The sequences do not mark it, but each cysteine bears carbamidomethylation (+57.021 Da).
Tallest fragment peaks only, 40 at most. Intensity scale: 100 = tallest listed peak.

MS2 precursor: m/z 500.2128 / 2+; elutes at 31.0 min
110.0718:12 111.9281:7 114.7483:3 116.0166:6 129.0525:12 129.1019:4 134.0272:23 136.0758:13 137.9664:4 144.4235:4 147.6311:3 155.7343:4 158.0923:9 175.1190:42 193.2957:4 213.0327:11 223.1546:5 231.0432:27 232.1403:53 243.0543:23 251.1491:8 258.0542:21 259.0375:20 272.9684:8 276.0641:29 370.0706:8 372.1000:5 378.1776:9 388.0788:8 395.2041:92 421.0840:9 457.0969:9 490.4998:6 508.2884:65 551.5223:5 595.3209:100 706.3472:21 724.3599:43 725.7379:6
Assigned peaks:
mz,ion
175.1190,y1 +R
232.1403,y2 +G
395.2041,y3 +Y
508.2884,y4 +L
595.3209,y5 +S
724.3599,y6 +E
276.0641,b2 +CN[+0.9840]
158.0923,y1-NH3
378.1776,y3-NH3
706.3472,y6-H2O
258.0542,b2-H2O
259.0375,b2-NH3
388.0788,b3-NH3
136.0758,Imm-Y
Proposed sequence: CN[+0.9840]ESLYGR
Reliability: 0.99
PTMs: deamidation on N2; Monoisotopic mass: 998.4127 Da; Precursor error: -1.7 ppm; Share of listed intensity explained: 71%; Source protein: Four and a half LIM domains protein 3 (FHL3, Q13643); Order taken from the database: C1-N2

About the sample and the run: This sample is of Homo sapiens origin. Protein digestion was performed with trypsin. The fragmentation method was HCD.